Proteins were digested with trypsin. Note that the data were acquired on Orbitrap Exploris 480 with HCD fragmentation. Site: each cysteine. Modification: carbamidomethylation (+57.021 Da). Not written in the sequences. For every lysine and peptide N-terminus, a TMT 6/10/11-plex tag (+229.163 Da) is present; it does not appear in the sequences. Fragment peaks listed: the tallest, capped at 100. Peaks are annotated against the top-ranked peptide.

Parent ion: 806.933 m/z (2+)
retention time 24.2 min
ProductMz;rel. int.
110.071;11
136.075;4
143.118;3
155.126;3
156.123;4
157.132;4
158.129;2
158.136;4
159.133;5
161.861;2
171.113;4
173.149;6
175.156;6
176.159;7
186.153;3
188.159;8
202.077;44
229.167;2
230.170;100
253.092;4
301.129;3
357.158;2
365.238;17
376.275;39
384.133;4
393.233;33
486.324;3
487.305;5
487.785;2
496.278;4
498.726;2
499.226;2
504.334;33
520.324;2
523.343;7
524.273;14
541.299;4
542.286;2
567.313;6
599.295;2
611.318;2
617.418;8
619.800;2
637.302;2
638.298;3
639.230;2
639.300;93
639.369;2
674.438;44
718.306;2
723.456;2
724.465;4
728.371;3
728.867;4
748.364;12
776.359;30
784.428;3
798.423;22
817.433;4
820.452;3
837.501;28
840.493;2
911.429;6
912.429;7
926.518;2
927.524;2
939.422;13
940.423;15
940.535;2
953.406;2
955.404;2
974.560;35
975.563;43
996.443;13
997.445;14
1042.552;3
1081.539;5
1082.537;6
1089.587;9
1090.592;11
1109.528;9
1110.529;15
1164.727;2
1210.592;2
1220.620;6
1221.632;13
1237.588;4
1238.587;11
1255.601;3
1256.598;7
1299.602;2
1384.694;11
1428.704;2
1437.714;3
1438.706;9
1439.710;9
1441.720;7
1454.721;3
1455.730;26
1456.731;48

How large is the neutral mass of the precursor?
1611.851 Da, found by subtracting 1.00728 from the m/z and multiplying the difference by 2.

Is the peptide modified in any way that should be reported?
The answer is no.

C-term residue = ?
K (lysine).

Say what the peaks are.
230.17 = intact tag | 639.30 = b3 | 674.44 = y4 | 975.56 = y6 iso1 | 376.28 = y1 | 974.56 = y6 | 393.23 = b1 | 504.33 = y2 | 776.36 = b4 | 837.50 = y5 | 798.42 = p-17^2+ | 365.24 = a1 | 940.42 = b5 iso1 | 524.27 = b2 | 997.45 = b6 iso1 | 996.44 = b6 | 939.42 = b5 | 748.36 = a4 | 110.07 = Imm-H | 1090.59 = y7 iso1 | 1089.59 = y7 | 1109.53 = b7 | 617.42 = y3 | 912.43 = a5 iso1 | 1220.62 = y8 | 911.43 = a5 | 1082.54 = a7 iso1 | 487.31 = y2-17 | 1081.54 = a7 | 253.09 = int. DH | 384.13 = int. MDH | 496.28 = a2 | 171.11 = int. GI | 1237.59 = b8 | 136.08 = Imm-Y | 301.13 = int. HY | 143.12 = int. GI-28 | 486.32 = y2-18 | 487.79 = y6^2+ | 498.73 = b6^2+

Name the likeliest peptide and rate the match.
1. YMDHYGIQK (99%)

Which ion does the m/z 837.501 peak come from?
Peak at m/z 837.501, assigned y5: the last 5 residues (YGIQK), charge 1+.